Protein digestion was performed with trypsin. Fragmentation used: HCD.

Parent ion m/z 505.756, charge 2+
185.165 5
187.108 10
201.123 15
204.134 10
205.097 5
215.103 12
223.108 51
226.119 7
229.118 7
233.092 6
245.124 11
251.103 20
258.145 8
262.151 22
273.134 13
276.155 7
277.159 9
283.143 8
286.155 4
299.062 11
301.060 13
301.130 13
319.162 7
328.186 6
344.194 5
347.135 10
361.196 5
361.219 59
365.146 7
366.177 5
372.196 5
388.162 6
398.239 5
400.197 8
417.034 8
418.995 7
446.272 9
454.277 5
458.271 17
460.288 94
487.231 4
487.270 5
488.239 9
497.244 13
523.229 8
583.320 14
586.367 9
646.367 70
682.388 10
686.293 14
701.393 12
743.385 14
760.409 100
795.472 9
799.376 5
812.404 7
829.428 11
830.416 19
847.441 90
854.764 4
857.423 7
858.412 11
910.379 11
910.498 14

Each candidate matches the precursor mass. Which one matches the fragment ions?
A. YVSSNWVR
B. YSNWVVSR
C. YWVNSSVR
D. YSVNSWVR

B
Matches among the b and y ions: 1 for A, 8 for B, 2 for C and 3 for D.

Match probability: 0.99
Peak assignments: 262.151 = y2; 361.219 = y3; 460.288 = y4; 646.367 = y5; 760.409 = y6; 847.441 = y7; 251.103 = b2; 365.146 = b3; 245.124 = y2-NH3; 344.194 = y3-NH3; 743.385 = y6-NH3; 372.196 = y6-NH3^2+; 829.428 = y7-H2O; 830.416 = y7-NH3; 233.092 = b2-H2O; 347.135 = b3-H2O; 223.108 = a2; 497.244 = prec-NH3^2+; 187.108 = int. VS; 273.134 = int. NW-CO; 286.155 = int. WV; 301.130 = int. NW; 388.162 = int. SNW; 400.197 = int. NWV; 487.231 = int. SNWV